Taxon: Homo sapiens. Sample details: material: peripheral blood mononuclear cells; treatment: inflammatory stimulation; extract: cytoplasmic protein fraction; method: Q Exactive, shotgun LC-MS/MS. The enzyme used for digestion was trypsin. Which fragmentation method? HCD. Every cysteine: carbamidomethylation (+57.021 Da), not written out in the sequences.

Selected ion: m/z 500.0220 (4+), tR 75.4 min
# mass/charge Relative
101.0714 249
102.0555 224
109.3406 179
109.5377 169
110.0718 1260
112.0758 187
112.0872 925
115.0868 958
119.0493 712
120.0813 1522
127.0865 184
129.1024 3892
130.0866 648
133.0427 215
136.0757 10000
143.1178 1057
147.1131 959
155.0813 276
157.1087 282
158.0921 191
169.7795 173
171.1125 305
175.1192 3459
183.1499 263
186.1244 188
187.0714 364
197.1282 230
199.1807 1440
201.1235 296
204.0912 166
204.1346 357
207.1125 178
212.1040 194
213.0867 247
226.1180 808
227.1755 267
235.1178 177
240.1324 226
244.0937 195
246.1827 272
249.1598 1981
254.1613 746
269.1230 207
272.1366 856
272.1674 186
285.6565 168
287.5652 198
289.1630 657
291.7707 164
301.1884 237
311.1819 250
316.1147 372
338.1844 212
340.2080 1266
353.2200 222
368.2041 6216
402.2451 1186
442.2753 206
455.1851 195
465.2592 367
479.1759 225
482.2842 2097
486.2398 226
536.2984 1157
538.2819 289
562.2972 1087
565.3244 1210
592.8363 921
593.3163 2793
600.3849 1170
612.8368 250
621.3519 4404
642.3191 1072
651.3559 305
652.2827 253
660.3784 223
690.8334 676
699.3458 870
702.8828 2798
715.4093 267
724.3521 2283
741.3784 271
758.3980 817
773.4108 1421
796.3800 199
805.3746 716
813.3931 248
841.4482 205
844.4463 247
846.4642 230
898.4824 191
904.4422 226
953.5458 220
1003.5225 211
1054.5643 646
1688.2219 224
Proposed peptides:
#1 RPGGPQYGIAREDVVLNR - 0.99
Modified residues: none
Calculated monoisotopic mass: 1996.0603 Da
Share of listed intensity explained: 60%
Protein match: Protein-tyrosine kinase 2-beta (PTK2B, Q14289)
Observed mass: 1996.059 Da
Order not fixed by the main ion series: R1-P2, A10-R11
Peak identities:
175.1192: y1
289.1630: y2
402.2451: y3
600.3849: y5
715.4093: y6
844.4463: y7
536.2984: y9²⁺
592.8363: y10²⁺
621.3519: y11²⁺
702.8828: y12²⁺
254.1613: b2
311.1819: b3
368.2041: b4
465.2592: b5
593.3163: b6
813.3931: b8
699.3458: b13²⁺
157.1087: y1-H2O
158.0921: y1-NH3
272.1366: y2-NH3
1054.5643: y9-NH3
612.8368: y11-NH3²⁺
758.3980: y13-NH3²⁺
796.3800: b8-NH3
690.8334: b13-NH3²⁺
340.2080: a4
565.3244: a6
127.0865: int(PG-CO)
143.1178: int(GI-CO)
155.0813: int(PG)
171.1125: int(GI)
212.1040: int(PGG)
226.1180: int(PQ)
101.0714: Q immonium
102.0555: E immonium
112.0872: R-NH3 immonium
136.0757: Y immonium